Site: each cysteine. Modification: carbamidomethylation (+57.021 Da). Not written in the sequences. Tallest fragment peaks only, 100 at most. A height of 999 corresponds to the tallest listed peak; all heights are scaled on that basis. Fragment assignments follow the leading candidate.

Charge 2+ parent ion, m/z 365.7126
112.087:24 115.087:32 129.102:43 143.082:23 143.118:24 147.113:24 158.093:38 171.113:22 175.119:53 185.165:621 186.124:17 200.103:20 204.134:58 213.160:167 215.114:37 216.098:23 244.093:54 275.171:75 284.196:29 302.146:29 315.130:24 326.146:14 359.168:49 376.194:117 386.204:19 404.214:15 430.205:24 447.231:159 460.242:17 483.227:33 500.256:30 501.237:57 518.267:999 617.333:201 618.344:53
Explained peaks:
| m/z | ion |
|---|---|
| 175.119 | y1 +R |
| 376.194 | y4 +GSG |
| 447.231 | y5 +A |
| 518.267 | y6 +A |
| 617.333 | y7 +V |
| 213.160 | b2 +IV |
| 284.196 | b3 +A |
| 158.093 | y1-NH3 |
| 215.114 | y2-NH3 |
| 302.146 | y3-NH3 |
| 359.168 | y4-NH3 |
| 430.205 | y5-NH3 |
| 500.256 | y6-H2O |
| 501.237 | y6-NH3 |
| 185.165 | a2 |
| 115.087 | internal AA-CO |
| 143.082 | internal AA |
| 143.118 | internal VA-CO |
| 171.113 | internal VA |
| 200.103 | internal AAG |
| 216.098 | internal AGS |
| 112.087 | immonium R-NH3 |
Proposed peptide: IVAAGSGR
Certainty: 99%
Formula: C30H55N11O10
Calculated mass: 729.4133 Da
Intensity explained: 86%
Bond coverage: 5 of 7
Protein's organism: Bacillus amyloliquefaciens

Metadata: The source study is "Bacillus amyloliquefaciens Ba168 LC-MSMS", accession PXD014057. Sample source (organism): Bacillus amyloliquefaciens. The protease used was trypsin. Source instrument: Q Exactive.